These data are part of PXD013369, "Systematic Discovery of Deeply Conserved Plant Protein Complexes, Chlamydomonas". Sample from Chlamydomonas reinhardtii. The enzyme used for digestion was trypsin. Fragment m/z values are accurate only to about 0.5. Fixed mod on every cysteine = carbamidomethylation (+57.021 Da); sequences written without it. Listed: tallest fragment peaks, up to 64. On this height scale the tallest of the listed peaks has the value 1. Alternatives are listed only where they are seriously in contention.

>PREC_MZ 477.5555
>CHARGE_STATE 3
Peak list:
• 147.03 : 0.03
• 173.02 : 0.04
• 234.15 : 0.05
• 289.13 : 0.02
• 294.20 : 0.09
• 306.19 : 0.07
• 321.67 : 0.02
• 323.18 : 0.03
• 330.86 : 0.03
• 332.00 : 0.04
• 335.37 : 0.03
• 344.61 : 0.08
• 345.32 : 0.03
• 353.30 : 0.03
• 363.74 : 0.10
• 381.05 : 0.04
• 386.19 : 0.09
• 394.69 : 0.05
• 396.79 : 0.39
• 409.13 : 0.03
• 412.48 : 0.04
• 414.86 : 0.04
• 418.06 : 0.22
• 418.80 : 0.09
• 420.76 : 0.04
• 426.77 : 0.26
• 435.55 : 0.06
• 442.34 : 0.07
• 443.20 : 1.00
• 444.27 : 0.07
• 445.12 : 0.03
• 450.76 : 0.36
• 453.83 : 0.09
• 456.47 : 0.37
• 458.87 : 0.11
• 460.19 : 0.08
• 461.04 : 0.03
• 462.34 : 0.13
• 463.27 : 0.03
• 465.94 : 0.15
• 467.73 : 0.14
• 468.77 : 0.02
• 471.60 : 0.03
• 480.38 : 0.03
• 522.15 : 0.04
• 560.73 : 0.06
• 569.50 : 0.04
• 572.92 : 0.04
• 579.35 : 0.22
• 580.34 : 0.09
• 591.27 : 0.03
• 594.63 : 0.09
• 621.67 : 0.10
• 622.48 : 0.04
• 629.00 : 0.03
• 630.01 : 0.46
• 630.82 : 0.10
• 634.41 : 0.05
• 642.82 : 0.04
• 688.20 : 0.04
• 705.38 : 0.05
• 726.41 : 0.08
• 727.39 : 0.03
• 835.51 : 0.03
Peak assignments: 147.03 y1, 294.20 y2, 480.38 y3, 579.35 y4, 726.41 y5, 363.74 y5++, 420.76 y6++, 630.01 y9++, 458.87 y10+++, 173.02 b2, 591.27 b5, 705.38 b6, 353.30 b6++, 426.77 b7++, 642.82 b10++, 462.34 y3-H2O, 580.34 y4 isotope, 727.39 y5 isotope
Leading candidate: GDDRFNM[Oxidation]VWFK
Match confidence: secure
Precursor error: -0.1 ppm
Bond coverage: 8 of 10
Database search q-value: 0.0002
Order not shown by the fragments: D3-F5